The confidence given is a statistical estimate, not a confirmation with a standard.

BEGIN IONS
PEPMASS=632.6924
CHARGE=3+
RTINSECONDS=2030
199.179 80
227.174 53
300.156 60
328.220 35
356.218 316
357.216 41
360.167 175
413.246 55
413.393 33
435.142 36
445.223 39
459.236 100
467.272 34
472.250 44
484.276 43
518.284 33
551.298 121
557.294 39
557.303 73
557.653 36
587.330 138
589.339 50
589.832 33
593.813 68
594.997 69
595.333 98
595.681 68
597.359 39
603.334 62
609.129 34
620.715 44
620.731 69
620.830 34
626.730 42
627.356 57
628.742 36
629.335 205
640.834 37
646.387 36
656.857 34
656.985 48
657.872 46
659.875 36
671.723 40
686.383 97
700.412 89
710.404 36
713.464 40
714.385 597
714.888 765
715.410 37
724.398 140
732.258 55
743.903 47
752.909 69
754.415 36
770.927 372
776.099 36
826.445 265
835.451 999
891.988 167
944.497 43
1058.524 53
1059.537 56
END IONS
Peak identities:
mz,ion
360.167,y(3)
459.236,y(4)
587.330,y(5)
700.412,y(6)
472.250,y(8)²⁺
1058.524,y(9)
593.813,y(10)²⁺
629.335,y(11)²⁺
714.385,y(13)²⁺
770.927,y(14)²⁺
835.451,y(15)²⁺
557.303,y(15)³⁺
891.988,y(16)²⁺
594.997,y(16)³⁺
227.174,b(2)
356.218,b(3)
826.445,y(15)-H2O²⁺
589.832,b(11)-H2O²⁺
710.404,b(13)-H2O²⁺
199.179,a(2)
328.220,a(3)
300.156,internal EIG
595.333,y(16)³⁺+i
714.888,y(13)²⁺+i
1059.537,y(9)+i
Sequence: LIEIGLAKDDQLKVHGF [0.99]
Precursor error: +2.0 ppm | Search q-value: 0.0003 | Residues the ladder does not order: G5-L6, D10-Q11, H15-F17

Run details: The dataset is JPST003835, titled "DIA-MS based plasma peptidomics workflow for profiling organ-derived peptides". Material from Mus musculus was analysed. The study builds a DIA-MS peptidomics workflow for mouse plasma, using organ-derived peptides to make empirical spectral libraries. Peptide extracts from plasma and eleven organs were acquired by DDA and DIA, used to build libraries, and then applied to plasma DIA data. Sample details: material: muscle; extract: endogenous peptide extract. Digestion enzyme: none used. These spectra were measured on timsTOF HT.